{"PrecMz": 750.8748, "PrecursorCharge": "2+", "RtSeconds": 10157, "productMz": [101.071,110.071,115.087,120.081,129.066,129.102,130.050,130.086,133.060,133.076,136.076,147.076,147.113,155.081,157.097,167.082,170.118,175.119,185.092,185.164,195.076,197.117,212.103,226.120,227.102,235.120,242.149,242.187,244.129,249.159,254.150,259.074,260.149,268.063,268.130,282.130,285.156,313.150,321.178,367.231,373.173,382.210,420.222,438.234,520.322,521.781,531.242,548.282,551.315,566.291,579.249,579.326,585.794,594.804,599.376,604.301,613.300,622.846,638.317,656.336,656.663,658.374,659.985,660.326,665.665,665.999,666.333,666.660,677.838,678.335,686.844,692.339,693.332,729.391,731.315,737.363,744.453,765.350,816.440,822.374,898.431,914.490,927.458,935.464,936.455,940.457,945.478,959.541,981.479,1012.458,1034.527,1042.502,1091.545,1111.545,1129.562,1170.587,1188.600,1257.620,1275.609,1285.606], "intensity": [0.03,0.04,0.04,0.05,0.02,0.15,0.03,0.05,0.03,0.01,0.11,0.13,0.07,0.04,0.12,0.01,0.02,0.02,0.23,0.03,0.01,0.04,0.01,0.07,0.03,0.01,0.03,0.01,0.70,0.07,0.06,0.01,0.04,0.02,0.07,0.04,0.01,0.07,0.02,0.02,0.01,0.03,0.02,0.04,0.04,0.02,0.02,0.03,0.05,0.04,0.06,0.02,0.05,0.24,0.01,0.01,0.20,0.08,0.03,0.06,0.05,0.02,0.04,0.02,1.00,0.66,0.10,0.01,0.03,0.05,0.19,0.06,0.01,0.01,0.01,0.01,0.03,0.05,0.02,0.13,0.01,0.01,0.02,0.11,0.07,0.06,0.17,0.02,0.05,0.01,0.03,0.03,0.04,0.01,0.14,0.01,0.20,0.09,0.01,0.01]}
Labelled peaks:
* 147.076 = y1 +Q
* 244.129 = y2 +P
* 373.173 = y3 +E
* 531.242 = y5 +AS
* 765.350 = y7 +PH
* 822.374 = y8 +G
* 935.464 = y9 +L
* 1034.527 = y10 +V
* 1091.545 = y11 +G
* 1188.600 = y12 +P
* 594.804 = y12(2+)
* 638.317 = y13(2+) +S
* 686.844 = y14(2+) +P
* 129.066 = b2 +GA
* 226.120 = b3 +P
* 313.150 = b4 +S
* 566.291 = b7 +PGV
* 1257.620 = b14
* 677.838 = b15(2+) +P
* 130.050 = y1-17
* 227.102 = y2-17
* 1170.587 = y12-18
* 585.794 = y12-18(2+)
* 678.335 = y14-17(2+)
* 548.282 = b7-18
* 101.071 = a2
* 285.156 = a4
* 254.150 = PGV internal
* 367.231 = PGVL internal
* 438.234 = PSPGV internal
* 551.315 = PSPGVL internal
* 110.071 = imm(H)
Top candidate: GAPSPGVLGPHASEPQ [0.99]
Modified residues: none
Chemical formula: C65H101N19O22
Calculated mass: 1499.7369 Da
Matched intensity: 37%
Organism: Homo sapiens
Precursor neutral mass: 1499.735 Da
Residues the ladder does not order: G1-A2, P10-H11, A12-S13

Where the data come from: Sample organism: Homo sapiens. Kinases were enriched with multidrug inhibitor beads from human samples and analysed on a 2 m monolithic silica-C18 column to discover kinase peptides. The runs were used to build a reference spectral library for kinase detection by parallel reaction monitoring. The sample: extract: multidrug inhibitor bead kinase enrichment; method: 2 m monolithic silica-C18 column, Q Exactive. Acquired with HCD fragmentation.